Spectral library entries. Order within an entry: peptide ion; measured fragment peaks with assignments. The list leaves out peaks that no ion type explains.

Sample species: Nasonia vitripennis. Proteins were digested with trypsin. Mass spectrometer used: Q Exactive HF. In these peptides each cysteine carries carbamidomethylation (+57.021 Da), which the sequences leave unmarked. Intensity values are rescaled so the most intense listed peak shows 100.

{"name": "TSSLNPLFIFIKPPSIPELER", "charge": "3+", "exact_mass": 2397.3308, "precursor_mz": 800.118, "m_z": [171.076, 175.118, 189.086, 258.108, 358.213, 371.190, 519.284, 583.331, 618.365, 643.340, 713.401, 843.475, 940.513, 948.554, 1005.574, 1037.560, 1165.656, 1278.740, 1425.817], "height": [7, 11, 8, 20, 11, 8, 18, 6, 14, 10, 6, 10, 12, 29, 11, 100, 19, 8, 10], "label": ["b2-H2O", "y1", "b2", "b3-H2O", "internal PLF", "b4-H2O", "y9++", "y10++", "internal PLFIF", "y5", "y12++", "y14++", "y8", "y16++", "y17++", "y9", "y10", "y11", "y12"]}
Certainty: near certain

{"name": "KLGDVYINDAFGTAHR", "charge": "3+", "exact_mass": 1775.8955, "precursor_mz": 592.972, "m_z": [136.075, 175.118, 202.081, 228.134, 230.076, 242.186, 271.146, 272.124, 286.139, 301.111, 312.177, 335.673, 343.159, 344.680, 383.215, 396.226, 414.233, 435.187, 484.261, 506.222, 509.761, 513.303, 523.271, 524.257, 541.283, 648.369, 670.336, 671.323, 676.365, 688.351, 759.387, 761.449, 789.448, 874.416, 903.488, 971.431, 988.455, 1001.488, 1018.517, 1072.525, 1089.556, 1101.535], "height": [20, 20, 2, 7, 17, 2, 4, 2, 2, 2, 7, 5, 5, 13, 12, 2, 5, 5, 16, 2, 8, 21, 8, 7, 100, 6, 6, 6, 49, 79, 26, 2, 27, 19, 6, 5, 22, 5, 30, 6, 18, 5], "label": ["imm(Y)", "y1", "internal ND-CO", "internal IN", "internal ND", "b2", "y5++", "internal GDV", "internal LGD", "internal NDA", "y2", "y6-H2O++", "internal IND", "y6++", "y3", "b4-H2O", "b4", "internal GDVY", "y4", "internal YIND", "b9++", "b5", "y5-H2O", "y5-NH3", "y5", "a6", "y6-H2O", "y6-NH3", "b6", "y6", "y7", "a7", "b7", "y8", "b8", "y9-NH3", "y9", "b9-NH3", "b9", "b10-NH3", "b10", "y10"]}
Certainty: near certain

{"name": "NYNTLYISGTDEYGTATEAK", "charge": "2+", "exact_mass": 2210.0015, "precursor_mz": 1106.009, "m_z": [216.097, 218.150, 250.118, 278.114, 329.182, 361.151, 379.161, 392.155, 448.242, 475.191, 492.247, 493.201, 519.280, 588.277, 589.268, 606.285, 620.323, 677.347, 751.342, 752.326, 769.353, 840.411, 865.413, 882.436, 951.444, 1084.481, 1185.516, 1224.555, 1242.549, 1311.574, 1329.581, 1424.669, 1425.675, 1442.664, 1605.731, 1718.802], "height": [12, 11, 21, 36, 14, 7, 6, 13, 13, 29, 6, 22, 12, 21, 15, 16, 8, 24, 11, 18, 13, 16, 8, 6, 8, 10, 12, 7, 43, 14, 100, 6, 7, 54, 62, 13], "label": ["internal NT", "y2", "a2", "b2", "y3-H2O", "internal YNT-H2O", "internal YNT", "b3", "y4", "b4-H2O", "internal YNTL", "b4", "y5", "b5-H2O", "b5-NH3", "b5", "y6", "y7", "b6-H2O", "b6-NH3", "b6", "y8", "b7-NH3", "b7", "b8-H2O", "y10", "y11", "b11-H2O", "b11", "y13-H2O", "y13", "y14-H2O", "y14-H2O isotope", "y14", "y15", "y16"]}
Certainty: near certain

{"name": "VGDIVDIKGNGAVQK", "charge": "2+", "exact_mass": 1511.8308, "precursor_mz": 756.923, "m_z": [129.102, 130.086, 147.112, 157.096, 201.123, 228.133, 229.118, 257.160, 258.144, 272.123, 275.171, 286.139, 328.188, 357.213, 374.240, 385.207, 456.282, 484.277, 502.299, 515.288, 564.822, 581.293, 599.303, 616.342, 621.364, 656.341, 673.362, 678.876, 684.393, 707.388, 712.385, 747.916, 748.409, 801.456, 914.543, 1029.567, 1111.605, 1128.634, 1139.600, 1238.671], "height": [36, 13, 26, 6, 14, 6, 7, 21, 43, 100, 30, 16, 10, 77, 14, 58, 16, 18, 9, 9, 24, 7, 43, 7, 30, 10, 73, 12, 8, 20, 14, 8, 15, 68, 49, 89, 7, 52, 12, 15], "label": ["a2", "y1-NH3", "y1", "b2", "internal DI-CO", "internal VQ", "internal DI", "y2-H2O", "y2-NH3", "b3", "y2", "internal GDI", "internal DIV", "y3-NH3", "y3", "b4", "a5", "b5", "y5", "y10++", "y11++", "b6-H2O", "b6", "y6", "y12++", "y7-NH3", "y7", "y13++", "a7", "y14++", "b7", "precursor-H2O++", "precursor-NH3++", "y8", "y9", "y10", "y11-NH3", "y11", "b12", "b13"]}
Certainty: near certain

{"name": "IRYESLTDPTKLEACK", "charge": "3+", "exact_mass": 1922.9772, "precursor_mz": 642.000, "m_z": [133.042, 136.076, 147.113, 171.113, 199.107, 253.164, 307.144, 374.706, 378.180, 464.747, 473.754, 507.227, 531.266, 562.298, 620.307, 635.996, 640.362, 649.331, 748.399, 762.415, 849.447, 863.466, 897.430, 946.505, 960.473, 978.487, 1061.524, 1176.596], "height": [6, 48, 14, 8, 8, 5, 8, 9, 10, 5, 69, 9, 5, 5, 29, 9, 5, 17, 22, 15, 14, 9, 5, 17, 5, 100, 6, 9], "label": ["imm(C(cam))", "imm(Y)", "y1", "internal PT-CO", "internal PT", "b2-NH3", "y2", "y6++", "y3", "y8-H2O++", "y8++", "y4", "y9++", "b4", "y5", "precursor-H2O+++", "internal PTKLEA", "b5", "y6", "b6", "y7", "b7", "y15-NH3++", "y8", "b8-H2O", "b8", "y9", "b10"]}
Certainty: near certain

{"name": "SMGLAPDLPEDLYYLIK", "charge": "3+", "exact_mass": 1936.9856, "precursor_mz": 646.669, "m_z": [136.076, 143.118, 147.112, 171.112, 185.092, 191.085, 199.107, 201.123, 213.087, 219.080, 227.102, 229.118, 242.149, 260.196, 276.101, 284.122, 326.170, 342.130, 373.280, 392.180, 432.226, 440.217, 442.210, 460.222, 536.346, 577.311, 618.273, 667.291, 672.300, 699.410, 757.389, 781.339, 785.386, 812.487, 927.522, 1056.555, 1153.611], "height": [47, 17, 36, 17, 12, 51, 25, 21, 73, 23, 26, 12, 14, 24, 36, 23, 29, 30, 19, 13, 14, 15, 21, 39, 25, 70, 13, 11, 15, 37, 11, 18, 12, 17, 47, 44, 100], "label": ["imm(Y)", "internal GL-CO", "y1", "internal GL", "internal PD-CO", "a2", "internal PE-CO", "internal DL-CO", "internal PD", "b2", "internal PE", "internal DL", "internal GLA", "y2", "b3", "internal APD", "internal PDL", "internal PED", "y3", "internal DLY", "a5", "internal LYY", "b5-H2O", "b5", "y4", "y9++", "internal PEDLY", "internal PDLPED", "b7", "y5", "a8", "internal PEDLYY", "b8", "y6", "y7", "y8", "y9"]}
Certainty: near certain